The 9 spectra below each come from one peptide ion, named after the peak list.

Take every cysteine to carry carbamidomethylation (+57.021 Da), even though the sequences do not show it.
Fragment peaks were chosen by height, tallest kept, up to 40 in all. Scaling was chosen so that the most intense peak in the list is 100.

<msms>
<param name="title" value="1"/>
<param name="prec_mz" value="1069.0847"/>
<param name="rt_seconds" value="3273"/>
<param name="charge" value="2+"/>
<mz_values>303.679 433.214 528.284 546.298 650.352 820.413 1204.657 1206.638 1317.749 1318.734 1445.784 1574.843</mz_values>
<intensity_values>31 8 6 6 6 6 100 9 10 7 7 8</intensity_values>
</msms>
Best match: YSLSLQQIPASIVSSAFTPK, 0.90
PTMs: none
Formula: C98H157N23O30
Error: +3.8 ppm
Matched intensity: 74%
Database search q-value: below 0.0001
Protein: Periplasmic chaperone PpiD (VL15_22005, A0A0J5WQ31)
Position in protein: 159-178
Observed mass: 2136.155 Da
Identified fragments: 433.214 b(4)-H2O; 546.298 b(5)-H2O; 650.352 y(6); 820.413 b(7); 1204.657 y(12); 1317.749 y(13); 1445.784 y(14); 1574.843 b(15)

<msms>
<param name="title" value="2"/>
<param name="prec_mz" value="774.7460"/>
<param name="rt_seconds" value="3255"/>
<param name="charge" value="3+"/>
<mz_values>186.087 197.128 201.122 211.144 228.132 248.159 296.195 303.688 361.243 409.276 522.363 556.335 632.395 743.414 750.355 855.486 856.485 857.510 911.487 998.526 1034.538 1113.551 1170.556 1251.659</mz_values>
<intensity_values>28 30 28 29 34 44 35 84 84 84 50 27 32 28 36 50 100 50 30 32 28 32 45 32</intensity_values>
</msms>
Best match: IPVVLFEGINAGDSDYSAIITK, 0.90
PTMs: none
Formula: C106H168N24O34
Error: +0.3 ppm
Matched intensity: 39%
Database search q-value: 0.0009
Observed mass: 2321.216 Da
Identified fragments: 211.144 b(2); 248.159 y(2); 296.195 internal PVV; 361.243 y(3); 409.276 b(4); 522.363 b(5); 632.395 y(6); 855.486 b(8)

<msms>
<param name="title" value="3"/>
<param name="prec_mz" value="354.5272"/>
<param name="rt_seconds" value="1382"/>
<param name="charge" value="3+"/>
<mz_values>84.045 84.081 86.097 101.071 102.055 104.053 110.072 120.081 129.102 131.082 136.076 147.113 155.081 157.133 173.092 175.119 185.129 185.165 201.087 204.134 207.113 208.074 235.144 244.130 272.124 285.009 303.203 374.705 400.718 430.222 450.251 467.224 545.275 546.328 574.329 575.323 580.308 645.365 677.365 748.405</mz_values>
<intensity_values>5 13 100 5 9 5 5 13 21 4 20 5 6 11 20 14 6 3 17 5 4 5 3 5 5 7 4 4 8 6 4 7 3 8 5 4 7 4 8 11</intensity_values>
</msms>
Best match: IAEAMDKVGK, 0.99
PTMs: none
Formula: C45H80N12O15S
Error: +1.0 ppm
Matched intensity: 67%
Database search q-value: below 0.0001
Observed mass: 1060.560 Da
Identified fragments: 84.045 imm. E-H2O; 84.081 imm. K-NH3; 86.097 imm. L/I; 102.055 imm. E; 104.053 imm. M; 129.102 y(1)-H2O; 147.113 y(1); 157.133 a(2); 173.092 internal AE-CO; 185.129 b(2); 201.087 internal AE; 204.134 y(2); 244.130 internal DK; 272.124 internal AEA; 303.203 y(3); 374.705 y(7) 2+; 430.222 y(8)-H2O 2+; 546.328 y(5); 677.365 y(6); 748.405 y(7)

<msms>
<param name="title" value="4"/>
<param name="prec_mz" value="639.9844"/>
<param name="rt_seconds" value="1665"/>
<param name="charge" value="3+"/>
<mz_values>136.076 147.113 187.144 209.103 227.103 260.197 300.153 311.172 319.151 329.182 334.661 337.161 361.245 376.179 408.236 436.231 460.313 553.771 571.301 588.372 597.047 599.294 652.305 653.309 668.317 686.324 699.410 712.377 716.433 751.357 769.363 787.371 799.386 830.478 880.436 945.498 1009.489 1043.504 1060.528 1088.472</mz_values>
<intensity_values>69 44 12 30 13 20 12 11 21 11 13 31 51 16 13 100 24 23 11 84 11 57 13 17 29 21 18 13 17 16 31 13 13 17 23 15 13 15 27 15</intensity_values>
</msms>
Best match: HAQVYSTADDNQGAVTIK, 0.99
PTMs: none
Formula: C81H128N24O30
Error: +4.5 ppm
Matched intensity: 81%
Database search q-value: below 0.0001
Observed mass: 1916.931 Da
Identified fragments: 136.076 imm. Y; 147.113 y(1); 209.103 b(2); 260.197 y(2); 300.153 b(5) 2+; 319.151 b(3)-H2O; 329.182 internal GAVT; 334.661 b(6)-H2O 2+; 337.161 b(3); 361.245 y(3); 408.236 a(4); 436.231 b(4); 460.313 y(4); 571.301 a(5); 588.372 y(6); 599.294 b(5); 668.317 b(6)-H2O; 686.324 b(6); 699.410 y(7)-NH3; 716.433 y(7); 769.363 b(7)-H2O; 787.371 b(7); 830.478 y(8); 945.498 y(9); 1043.504 y(10)-NH3; 1060.528 y(10); 1088.472 b(10)

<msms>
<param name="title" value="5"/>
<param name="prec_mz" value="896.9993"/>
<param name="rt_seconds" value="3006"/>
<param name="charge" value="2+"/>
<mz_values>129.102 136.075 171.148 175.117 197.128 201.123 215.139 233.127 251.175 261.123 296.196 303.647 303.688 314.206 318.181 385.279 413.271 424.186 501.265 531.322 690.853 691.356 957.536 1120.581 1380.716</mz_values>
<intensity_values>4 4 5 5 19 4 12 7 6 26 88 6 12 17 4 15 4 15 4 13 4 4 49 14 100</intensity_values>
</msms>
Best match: LTVVPYYPLTDATLAR, 0.90
PTMs: none
Formula: C84H133N19O24
Error: +3.9 ppm
Matched intensity: 91%
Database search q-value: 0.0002
Observed mass: 1791.984 Da
Identified fragments: 136.075 imm. Y; 175.117 y(1); 197.128 b(2)-H2O; 201.123 internal TV; 215.139 b(2); 233.127 internal PY-CO; 261.123 internal PY; 296.196 b(3)-H2O; 314.206 b(3); 385.279 a(4); 413.271 b(4); 424.186 internal PYY; 531.322 y(5); 690.853 y(12) 2+; 691.356 y(12) 2+ 13C; 957.536 y(9); 1120.581 y(10); 1380.716 y(12)

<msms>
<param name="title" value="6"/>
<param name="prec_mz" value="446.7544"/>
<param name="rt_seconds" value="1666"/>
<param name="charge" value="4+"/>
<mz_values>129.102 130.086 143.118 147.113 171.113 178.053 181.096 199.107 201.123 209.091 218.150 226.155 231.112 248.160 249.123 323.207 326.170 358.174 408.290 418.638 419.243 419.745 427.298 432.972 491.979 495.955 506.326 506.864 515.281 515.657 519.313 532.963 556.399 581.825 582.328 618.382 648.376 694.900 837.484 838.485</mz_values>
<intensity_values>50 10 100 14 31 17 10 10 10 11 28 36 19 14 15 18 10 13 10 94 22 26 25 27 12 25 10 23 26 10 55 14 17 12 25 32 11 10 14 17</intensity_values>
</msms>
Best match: AVEPPKPVEPPKPAEAK, 0.90
PTMs: none
Formula: C82H134N20O24
Error: +0.3 ppm
Matched intensity: 37%
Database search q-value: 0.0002
Protein: Translation initiation factor IF-2 (infB, A0A0J5XBC1)
Position in protein: 282-298
Observed mass: 1782.988 Da
Identified fragments: 129.102 y(1)-H2O; 130.086 y(1)-NH3; 143.118 a(2); 147.113 y(1); 171.113 b(2); 201.123 y(2)-NH3; 218.150 y(2); 323.207 internal PPK; 326.170 internal VEP; 419.243 y(8) 2+; 515.281 y(5); 581.825 y(11) 2+; 837.484 y(8)

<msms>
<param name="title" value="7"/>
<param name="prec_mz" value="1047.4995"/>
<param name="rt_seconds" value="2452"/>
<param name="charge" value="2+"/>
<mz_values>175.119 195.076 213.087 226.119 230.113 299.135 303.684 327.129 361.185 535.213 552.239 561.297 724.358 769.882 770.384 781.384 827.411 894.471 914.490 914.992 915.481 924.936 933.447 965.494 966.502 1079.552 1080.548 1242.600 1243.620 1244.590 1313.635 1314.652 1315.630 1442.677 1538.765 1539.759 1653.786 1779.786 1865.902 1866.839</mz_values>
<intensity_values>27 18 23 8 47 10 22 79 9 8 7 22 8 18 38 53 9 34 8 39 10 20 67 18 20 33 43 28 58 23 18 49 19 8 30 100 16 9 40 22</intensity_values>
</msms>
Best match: TQPDNPQAYNALGYSLADR, 0.98
PTMs: none
Formula: C90H136N26O32
Error: +1.5 ppm
Matched intensity: 46%
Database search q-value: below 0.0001
Observed mass: 2092.984 Da
Identified fragments: 175.119 y(1); 213.087 b(2)-NH3; 230.113 b(2); 327.129 internal PDN; 361.185 y(3); 552.239 internal PDNPQ; 561.297 y(5); 724.358 y(6); 769.882 y(14) 2+; 781.384 y(7); 894.471 y(8); 965.494 y(9); 966.502 y(9) 13C; 1079.552 y(10); 1080.548 y(10) 13C; 1242.600 y(11); 1313.635 b(12); 1538.765 y(14)

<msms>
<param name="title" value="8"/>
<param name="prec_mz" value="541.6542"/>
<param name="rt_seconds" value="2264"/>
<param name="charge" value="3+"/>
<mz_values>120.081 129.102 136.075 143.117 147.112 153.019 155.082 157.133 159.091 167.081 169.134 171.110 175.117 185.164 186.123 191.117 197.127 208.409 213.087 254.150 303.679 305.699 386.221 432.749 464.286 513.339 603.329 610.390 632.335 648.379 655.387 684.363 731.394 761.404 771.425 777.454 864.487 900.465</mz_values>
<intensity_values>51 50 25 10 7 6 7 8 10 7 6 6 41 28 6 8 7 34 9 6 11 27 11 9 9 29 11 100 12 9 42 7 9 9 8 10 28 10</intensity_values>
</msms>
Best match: KKLTQGDELPPGVLK, 0.90
PTMs: none
Formula: C73H127N19O22
Error: +0.3 ppm
Matched intensity: 36%
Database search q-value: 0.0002
Observed mass: 1621.941 Da
Identified fragments: 129.102 b(2) 2+; 147.112 y(1); 254.150 internal PGV; 305.699 y(6) 2+; 386.221 b(7) 2+; 464.286 internal PPGVL; 513.339 y(5); 610.390 y(6); 771.425 b(7)

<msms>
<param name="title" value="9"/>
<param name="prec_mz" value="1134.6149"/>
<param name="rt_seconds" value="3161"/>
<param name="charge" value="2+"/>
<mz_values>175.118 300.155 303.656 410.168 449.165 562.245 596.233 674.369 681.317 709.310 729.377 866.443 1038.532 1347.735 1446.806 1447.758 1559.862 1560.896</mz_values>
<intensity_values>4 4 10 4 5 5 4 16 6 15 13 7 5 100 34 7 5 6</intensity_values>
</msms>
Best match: FFDDALIVPVLTAHPTEVQR, 0.90
PTMs: none
Formula: C105H162N26O30
Error: +8.9 ppm
Matched intensity: 89%
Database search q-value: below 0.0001
Observed mass: 2267.215 Da
Identified fragments: 175.118 y(1); 300.155 internal DAL; 410.168 b(3); 449.165 internal FDDA; 596.233 b(5); 674.369 y(12) 2+; 681.317 a(6); 709.310 b(6); 729.377 y(6); 866.443 y(7); 1038.532 y(9); 1347.735 y(12); 1446.806 y(13); 1559.862 y(14)

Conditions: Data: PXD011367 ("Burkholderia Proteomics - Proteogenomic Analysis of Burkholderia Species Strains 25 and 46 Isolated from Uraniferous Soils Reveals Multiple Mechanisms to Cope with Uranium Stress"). Organism: Burkholderia sp. H5.7(2011). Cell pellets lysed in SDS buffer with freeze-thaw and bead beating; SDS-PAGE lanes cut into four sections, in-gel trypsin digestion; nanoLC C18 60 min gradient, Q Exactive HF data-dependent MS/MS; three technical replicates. The sample: strain: SRS-46; genome: SAMN08567954; material: cells; treatment: uranyl nitrate; dose: 1000 µM uranium; time: 1 day; medium: 4 M medium with 0.04% yeast extract. Digested with trypsin.